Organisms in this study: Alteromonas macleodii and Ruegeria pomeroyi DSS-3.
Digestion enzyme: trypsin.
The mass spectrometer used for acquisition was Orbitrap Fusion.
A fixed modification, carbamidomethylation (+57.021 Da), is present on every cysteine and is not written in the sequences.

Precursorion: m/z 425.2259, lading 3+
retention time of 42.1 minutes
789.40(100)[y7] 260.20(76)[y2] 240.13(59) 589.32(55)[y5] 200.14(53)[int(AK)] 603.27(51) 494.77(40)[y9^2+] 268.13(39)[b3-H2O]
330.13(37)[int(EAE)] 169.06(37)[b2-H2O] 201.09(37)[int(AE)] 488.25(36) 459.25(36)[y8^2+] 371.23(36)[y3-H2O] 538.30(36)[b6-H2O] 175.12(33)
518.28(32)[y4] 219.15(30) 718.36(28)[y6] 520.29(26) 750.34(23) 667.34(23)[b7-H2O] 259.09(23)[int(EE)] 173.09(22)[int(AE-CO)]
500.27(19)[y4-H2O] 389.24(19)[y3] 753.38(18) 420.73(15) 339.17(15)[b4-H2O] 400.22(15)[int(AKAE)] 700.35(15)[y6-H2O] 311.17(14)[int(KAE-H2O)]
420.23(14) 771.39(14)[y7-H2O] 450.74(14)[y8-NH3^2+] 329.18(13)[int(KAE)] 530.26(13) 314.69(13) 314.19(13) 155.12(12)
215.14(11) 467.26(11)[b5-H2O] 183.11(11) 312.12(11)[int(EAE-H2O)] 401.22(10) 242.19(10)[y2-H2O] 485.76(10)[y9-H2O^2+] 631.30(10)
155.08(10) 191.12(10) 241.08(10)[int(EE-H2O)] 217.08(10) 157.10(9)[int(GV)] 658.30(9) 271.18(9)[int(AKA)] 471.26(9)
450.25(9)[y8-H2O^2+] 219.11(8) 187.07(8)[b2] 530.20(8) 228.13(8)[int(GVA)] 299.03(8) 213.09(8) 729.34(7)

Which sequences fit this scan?
EGVAKAEAEEIK
ID confidence: 99%

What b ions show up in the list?
b2.

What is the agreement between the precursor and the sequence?
A theoretical m/z of 425.2260 puts the error at -0.2 ppm.

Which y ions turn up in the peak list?
y2, y3, y4, y5, y6, y7, y8 and y9.